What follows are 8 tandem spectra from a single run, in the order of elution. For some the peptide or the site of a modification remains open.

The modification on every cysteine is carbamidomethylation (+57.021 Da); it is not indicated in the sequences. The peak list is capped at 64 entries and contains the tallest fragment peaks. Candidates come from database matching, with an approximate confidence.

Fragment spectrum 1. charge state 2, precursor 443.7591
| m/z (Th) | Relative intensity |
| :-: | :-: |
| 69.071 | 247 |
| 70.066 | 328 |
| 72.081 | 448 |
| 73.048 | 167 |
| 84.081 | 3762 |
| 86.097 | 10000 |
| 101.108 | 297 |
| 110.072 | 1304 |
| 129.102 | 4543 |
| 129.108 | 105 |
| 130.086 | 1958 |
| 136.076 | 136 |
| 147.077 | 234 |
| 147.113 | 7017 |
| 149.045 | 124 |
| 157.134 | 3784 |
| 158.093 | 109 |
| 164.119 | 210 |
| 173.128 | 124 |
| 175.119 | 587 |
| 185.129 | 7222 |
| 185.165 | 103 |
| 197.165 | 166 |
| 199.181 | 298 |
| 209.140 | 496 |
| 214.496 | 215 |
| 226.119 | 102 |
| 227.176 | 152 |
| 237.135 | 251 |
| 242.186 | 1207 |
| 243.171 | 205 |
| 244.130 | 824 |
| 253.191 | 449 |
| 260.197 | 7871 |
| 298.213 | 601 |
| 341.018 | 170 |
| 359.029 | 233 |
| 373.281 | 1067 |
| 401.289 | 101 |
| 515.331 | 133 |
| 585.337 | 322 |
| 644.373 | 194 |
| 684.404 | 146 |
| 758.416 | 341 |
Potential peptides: not identified

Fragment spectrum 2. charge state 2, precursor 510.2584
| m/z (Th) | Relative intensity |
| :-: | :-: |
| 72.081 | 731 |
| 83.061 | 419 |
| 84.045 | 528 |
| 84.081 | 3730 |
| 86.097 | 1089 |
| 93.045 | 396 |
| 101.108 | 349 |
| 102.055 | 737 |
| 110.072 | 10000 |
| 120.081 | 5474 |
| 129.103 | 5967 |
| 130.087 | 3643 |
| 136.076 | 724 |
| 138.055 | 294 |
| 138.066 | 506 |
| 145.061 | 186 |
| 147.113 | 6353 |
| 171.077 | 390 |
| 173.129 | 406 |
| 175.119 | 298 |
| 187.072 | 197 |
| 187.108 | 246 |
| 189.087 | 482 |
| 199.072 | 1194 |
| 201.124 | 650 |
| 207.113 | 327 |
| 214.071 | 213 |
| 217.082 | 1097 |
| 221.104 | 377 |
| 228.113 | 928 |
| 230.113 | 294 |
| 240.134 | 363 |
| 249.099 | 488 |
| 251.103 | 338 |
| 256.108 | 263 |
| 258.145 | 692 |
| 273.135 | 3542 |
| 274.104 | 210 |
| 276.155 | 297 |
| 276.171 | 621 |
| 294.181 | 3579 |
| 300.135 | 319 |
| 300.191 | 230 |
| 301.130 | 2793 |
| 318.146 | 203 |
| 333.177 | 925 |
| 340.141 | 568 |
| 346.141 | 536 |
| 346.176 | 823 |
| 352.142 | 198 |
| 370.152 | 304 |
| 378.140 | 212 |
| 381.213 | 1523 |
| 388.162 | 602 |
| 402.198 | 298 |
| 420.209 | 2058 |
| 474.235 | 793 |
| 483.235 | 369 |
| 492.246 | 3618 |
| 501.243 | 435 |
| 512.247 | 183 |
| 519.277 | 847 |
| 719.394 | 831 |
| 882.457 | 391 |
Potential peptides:
  HYSIVSGEK [0.90]
Share of listed intensity explained: 65%; Order not shown by the fragments: none
Peak assignments: 147.113 y1, 276.155 y2, 333.177 y3, 420.209 y4, 519.277 y5, 719.394 y7, 882.457 y8, 301.130 b2, 388.162 b3, 501.243 b4, 129.103 y1-18, 130.087 y1-17, 258.145 y2-18, 402.198 y4-18, 370.152 b3-18, 483.235 b4-18, 273.135 a2, 145.061 int SG, 173.129 int SI-28, 187.072 int GE, 187.108 int VS, 201.124 int SI, 251.103 int YS, 274.104 int SGE, 300.191 int SIV, 72.081 Imm-V, 84.045 Imm-E-18, 84.081 Imm-K-17, 86.097 Imm-L/I, 101.108 Imm-K, 102.055 Imm-E, 110.072 Imm-H, 136.076 Imm-Y

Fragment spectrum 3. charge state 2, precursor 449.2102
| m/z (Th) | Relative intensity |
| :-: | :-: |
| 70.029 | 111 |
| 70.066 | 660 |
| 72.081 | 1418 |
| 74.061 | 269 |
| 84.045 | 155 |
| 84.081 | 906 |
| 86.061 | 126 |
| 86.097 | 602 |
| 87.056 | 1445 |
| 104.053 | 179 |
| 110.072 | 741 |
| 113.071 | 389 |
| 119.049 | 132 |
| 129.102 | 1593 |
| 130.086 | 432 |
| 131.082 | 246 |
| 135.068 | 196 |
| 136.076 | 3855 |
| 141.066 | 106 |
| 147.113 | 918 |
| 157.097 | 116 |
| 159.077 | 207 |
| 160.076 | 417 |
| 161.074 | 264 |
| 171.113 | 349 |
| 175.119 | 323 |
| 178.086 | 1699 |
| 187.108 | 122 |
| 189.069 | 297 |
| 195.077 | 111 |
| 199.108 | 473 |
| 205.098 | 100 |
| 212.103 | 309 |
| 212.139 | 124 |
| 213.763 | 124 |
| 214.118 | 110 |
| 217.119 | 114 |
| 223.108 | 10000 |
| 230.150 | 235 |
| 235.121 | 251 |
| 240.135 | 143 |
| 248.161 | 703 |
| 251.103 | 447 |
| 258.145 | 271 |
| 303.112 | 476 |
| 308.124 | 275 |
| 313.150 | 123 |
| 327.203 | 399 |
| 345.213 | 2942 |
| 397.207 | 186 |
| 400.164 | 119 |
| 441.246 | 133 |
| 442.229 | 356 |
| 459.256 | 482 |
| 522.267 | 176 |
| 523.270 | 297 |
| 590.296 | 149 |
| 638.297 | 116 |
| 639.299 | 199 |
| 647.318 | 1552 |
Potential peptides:
  SYGMNPTK [0.99]
Share of listed intensity explained: 76%; Order not shown by the fragments: S1-Y2
Peak assignments: 147.113 y1, 248.161 y2, 345.213 y3, 459.256 y4, 590.296 y5, 647.318 y6, 251.103 b2, 308.124 b3, 129.102 y1-18, 130.086 y1-17, 230.150 y2-18, 327.203 y3-18, 441.246 y4-18, 442.229 y4-17, 223.108 a2, 161.074 int GM-28, 171.113 int PT-28, 189.069 int GM, 199.108 int PT, 212.103 int NP, 303.112 int GMN, 313.150 int NPT, 400.164 int GMNP, 70.066 Imm-P, 74.061 Imm-T, 84.081 Imm-K-17, 87.056 Imm-N, 104.053 Imm-M, 136.076 Imm-Y

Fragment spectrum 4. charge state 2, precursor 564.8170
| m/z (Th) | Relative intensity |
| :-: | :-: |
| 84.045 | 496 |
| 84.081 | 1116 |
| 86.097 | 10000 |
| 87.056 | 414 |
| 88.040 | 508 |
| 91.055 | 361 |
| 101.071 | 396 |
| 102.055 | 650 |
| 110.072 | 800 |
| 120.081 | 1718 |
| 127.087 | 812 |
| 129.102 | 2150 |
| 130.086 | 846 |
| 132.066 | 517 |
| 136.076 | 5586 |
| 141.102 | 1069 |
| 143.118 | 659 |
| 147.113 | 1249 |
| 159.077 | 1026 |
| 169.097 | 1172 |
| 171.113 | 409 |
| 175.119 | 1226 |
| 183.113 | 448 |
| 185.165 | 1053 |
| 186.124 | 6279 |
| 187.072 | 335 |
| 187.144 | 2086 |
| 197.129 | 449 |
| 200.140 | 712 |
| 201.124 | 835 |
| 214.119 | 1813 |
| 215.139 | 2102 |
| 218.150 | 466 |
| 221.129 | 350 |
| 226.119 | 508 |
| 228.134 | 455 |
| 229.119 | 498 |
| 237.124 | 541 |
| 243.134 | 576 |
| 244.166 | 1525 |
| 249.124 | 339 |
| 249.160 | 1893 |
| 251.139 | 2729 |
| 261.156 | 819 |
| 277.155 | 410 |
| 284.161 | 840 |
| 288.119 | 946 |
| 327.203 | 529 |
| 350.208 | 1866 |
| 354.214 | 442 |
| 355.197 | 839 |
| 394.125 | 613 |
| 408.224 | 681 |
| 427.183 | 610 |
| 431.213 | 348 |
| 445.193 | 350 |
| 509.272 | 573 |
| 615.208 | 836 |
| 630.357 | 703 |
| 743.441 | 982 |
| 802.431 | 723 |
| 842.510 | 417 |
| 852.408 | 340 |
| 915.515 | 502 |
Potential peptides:
  NVLSTLEQPK [0.90]
Share of listed intensity explained: 41%; Order not shown by the fragments: N1-V2, S4-Q8
Peak assignments: 147.113 y1, 244.166 y2, 802.431 y7, 915.515 y8, 214.119 b2, 327.203 b3, 129.102 y1-18, 130.086 y1-17, 354.214 y3-18, 355.197 y3-17, 87.056 a1, 186.124 a2, 431.213 int STLE, 84.045 Imm-E-18, 84.081 Imm-K-17, 86.097 Imm-L/I, 101.071 Imm-Q, 102.055 Imm-E

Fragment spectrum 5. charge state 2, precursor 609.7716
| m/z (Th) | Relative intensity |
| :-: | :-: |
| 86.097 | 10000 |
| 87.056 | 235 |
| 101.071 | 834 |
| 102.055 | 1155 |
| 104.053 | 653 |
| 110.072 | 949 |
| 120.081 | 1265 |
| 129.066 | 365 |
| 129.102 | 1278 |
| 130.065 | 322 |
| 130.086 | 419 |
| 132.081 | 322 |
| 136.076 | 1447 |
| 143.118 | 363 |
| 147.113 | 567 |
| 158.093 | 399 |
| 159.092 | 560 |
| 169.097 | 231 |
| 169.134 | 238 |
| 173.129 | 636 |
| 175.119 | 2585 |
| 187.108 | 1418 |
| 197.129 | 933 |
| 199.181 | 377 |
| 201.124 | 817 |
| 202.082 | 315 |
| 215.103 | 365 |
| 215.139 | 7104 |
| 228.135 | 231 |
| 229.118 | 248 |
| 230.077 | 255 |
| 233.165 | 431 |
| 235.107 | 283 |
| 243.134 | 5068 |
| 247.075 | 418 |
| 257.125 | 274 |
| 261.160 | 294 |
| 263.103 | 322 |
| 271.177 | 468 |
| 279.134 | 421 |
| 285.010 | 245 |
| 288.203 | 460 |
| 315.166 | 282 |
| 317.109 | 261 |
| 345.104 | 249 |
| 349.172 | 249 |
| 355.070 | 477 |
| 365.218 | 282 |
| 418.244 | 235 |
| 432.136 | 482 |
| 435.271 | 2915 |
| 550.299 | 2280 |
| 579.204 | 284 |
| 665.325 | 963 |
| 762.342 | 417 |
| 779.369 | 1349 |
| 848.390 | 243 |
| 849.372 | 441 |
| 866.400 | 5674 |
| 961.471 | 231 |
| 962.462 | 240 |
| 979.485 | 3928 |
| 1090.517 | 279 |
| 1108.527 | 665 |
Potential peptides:
  MDEYLSDFAK [0.85]
Share of listed intensity explained: 27%; Order not shown by the fragments: M1-D2, E3-D7, F8-A9
Peak assignments: 147.113 y1, 365.218 y3, 247.075 b2, 129.102 y1-18, 130.086 y1-17, 201.124 y2-17, 86.097 Imm-L/I, 102.055 Imm-E, 104.053 Imm-M, 120.081 Imm-F, 136.076 Imm-Y

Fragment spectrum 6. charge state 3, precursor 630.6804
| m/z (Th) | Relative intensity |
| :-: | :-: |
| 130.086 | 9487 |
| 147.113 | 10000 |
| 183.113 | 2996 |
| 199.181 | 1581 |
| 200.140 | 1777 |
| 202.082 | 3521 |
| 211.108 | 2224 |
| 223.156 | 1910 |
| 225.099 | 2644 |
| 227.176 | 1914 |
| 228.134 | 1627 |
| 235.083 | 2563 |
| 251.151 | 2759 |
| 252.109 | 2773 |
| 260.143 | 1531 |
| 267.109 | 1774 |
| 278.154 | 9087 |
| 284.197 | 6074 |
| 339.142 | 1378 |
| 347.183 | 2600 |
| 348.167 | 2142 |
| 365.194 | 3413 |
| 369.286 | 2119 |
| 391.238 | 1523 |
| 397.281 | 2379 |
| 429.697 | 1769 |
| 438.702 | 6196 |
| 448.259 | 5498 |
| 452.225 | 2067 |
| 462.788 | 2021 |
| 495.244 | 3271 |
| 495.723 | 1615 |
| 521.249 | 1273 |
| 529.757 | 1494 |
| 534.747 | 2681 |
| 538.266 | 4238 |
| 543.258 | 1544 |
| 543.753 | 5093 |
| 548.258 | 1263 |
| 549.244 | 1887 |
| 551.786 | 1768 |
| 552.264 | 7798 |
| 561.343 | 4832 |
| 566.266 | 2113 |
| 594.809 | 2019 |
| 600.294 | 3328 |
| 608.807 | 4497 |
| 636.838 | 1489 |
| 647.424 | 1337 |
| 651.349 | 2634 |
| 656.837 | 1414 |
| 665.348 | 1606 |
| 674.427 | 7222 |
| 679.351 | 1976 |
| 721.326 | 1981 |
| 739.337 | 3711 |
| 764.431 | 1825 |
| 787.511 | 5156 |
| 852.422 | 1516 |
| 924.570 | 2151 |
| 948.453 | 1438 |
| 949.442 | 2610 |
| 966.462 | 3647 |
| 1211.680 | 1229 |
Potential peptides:
  LNHSNIGTEHLLLGLMK [0.99]
Share of listed intensity explained: 75%; Order not shown by the fragments: L1-N2, G7-E9
Peak assignments: 147.113 y1, 278.154 y2, 391.238 y3, 448.259 y4, 561.343 y5, 674.427 y6, 787.511 y7, 924.570 y8, 462.788 y8^2, 1211.680 y11, 228.134 b2, 365.194 b3, 452.225 b4, 566.266 b5, 679.351 b6, 966.462 b9, 552.264 b10^2, 608.807 b11^2, 665.348 b12^2, 130.086 y1-17, 260.143 y2-18, 211.108 b2-17, 347.183 b3-18, 348.167 b3-17, 548.258 b5-18, 549.244 b5-17, 948.453 b9-18, 949.442 b9-17, 543.258 b10-18^2, 543.753 b10-17^2, 600.294 b11-17^2, 656.837 b12-17^2, 200.140 a2, 199.181 int LL-28, 202.082 int SN, 223.156 int HL-28, 225.099 int HS, 227.176 int LL, 251.151 int HL, 252.109 int NH, 267.109 int EH, 284.197 int LLG, 339.142 int NHS, 397.281 int LLLG

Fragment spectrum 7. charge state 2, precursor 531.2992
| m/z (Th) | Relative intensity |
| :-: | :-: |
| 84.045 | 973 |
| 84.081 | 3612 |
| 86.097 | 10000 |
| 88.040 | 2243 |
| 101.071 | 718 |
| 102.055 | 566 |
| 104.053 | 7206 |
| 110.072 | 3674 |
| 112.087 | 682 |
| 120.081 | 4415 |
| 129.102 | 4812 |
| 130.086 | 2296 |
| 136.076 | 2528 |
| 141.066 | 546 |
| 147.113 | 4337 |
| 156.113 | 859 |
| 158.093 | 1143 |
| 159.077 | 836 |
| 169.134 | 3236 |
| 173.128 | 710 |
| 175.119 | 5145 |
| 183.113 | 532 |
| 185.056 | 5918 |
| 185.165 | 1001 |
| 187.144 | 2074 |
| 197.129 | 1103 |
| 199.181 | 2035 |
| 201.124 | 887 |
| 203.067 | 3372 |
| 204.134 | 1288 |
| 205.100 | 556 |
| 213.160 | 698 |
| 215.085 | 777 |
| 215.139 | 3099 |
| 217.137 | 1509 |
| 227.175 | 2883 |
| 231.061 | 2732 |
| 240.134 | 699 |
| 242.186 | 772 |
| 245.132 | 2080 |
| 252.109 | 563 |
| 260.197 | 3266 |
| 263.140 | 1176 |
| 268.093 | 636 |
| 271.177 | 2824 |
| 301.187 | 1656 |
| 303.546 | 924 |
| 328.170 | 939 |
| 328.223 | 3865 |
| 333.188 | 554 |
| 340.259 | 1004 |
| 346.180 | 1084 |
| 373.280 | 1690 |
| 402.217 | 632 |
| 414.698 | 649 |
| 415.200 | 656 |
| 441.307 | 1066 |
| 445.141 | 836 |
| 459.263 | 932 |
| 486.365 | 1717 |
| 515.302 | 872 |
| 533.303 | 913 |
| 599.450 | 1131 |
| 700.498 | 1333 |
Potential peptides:
  DDMTILIIK [0.99]
Share of listed intensity explained: 48%; Order not shown by the fragments: none
Peak assignments: 147.113 y1, 260.197 y2, 373.280 y3, 486.365 y4, 599.450 y5, 700.498 y6, 231.061 b2, 129.102 y1-18, 130.086 y1-17, 242.186 y2-18, 445.141 b4-18, 88.040 a1, 203.067 a2, 328.170 int MTI-18, 328.223 int TIL, 340.259 int ILI, 346.180 int MTI, 441.307 int TILI, 459.263 int MTIL, 84.081 Imm-K-17, 86.097 Imm-L/I, 104.053 Imm-M

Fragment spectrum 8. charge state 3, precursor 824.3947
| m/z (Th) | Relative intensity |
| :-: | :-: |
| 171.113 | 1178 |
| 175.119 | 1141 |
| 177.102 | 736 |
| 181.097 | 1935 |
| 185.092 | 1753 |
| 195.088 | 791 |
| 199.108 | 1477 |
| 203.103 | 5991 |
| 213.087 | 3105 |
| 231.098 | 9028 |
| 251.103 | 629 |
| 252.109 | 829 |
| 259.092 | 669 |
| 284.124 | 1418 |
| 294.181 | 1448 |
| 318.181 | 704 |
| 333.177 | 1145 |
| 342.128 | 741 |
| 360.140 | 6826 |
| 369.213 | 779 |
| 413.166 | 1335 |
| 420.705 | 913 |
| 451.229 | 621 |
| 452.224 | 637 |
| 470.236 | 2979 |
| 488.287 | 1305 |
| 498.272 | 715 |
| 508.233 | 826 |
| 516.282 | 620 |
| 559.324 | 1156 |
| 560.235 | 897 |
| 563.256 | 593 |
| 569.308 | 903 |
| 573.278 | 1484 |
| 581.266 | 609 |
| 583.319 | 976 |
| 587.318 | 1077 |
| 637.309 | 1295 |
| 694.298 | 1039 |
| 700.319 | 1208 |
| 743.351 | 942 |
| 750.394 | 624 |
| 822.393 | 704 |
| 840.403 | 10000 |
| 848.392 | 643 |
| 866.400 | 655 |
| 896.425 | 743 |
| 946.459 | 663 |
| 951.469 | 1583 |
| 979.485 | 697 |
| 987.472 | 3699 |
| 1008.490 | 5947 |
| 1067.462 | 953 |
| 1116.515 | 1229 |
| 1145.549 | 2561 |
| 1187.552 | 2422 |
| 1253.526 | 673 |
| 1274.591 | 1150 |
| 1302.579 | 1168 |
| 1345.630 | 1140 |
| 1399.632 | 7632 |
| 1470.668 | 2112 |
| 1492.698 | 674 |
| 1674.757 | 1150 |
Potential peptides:
  ETVNHVADLFAEHGSNIWFER [0.99]
Share of listed intensity explained: 36%; Order not shown by the fragments: E1-T2, V3-H5, A7-D8, S15-N16, F19-E20
Peak assignments: 175.119 y1, 451.229 y3, 637.309 y4, 750.394 y5, 951.469 y7, 1008.490 y8, 1145.549 y9, 573.278 y9^2, 1274.591 y10, 1345.630 y11, 1492.698 y12, 896.425 y15^2, 231.098 b2, 581.266 b5, 866.400 b8, 979.485 b9, 213.087 b2-18, 563.256 b5-18, 848.392 b8-18, 203.103 a2, 452.224 int TVNH

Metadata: Sample: Staphylococcus aureus. The study asks how a phage-resistant clinical Staphylococcus aureus strain of sequence type 239 responds to infection with a Herelleviridae phage. Exponential cultures were either infected with phage vB_SauM-515A1 at MOI 10 or left uninfected for 30 min, in three biological replicates, and analysed by proteomics alongside transcriptomics. Conditions of this sample: strain: SA191REV (sequence type 239); material: cells; medium: LB. Digestion was done with trypsin. Mass spectrometer used: Q Exactive HF.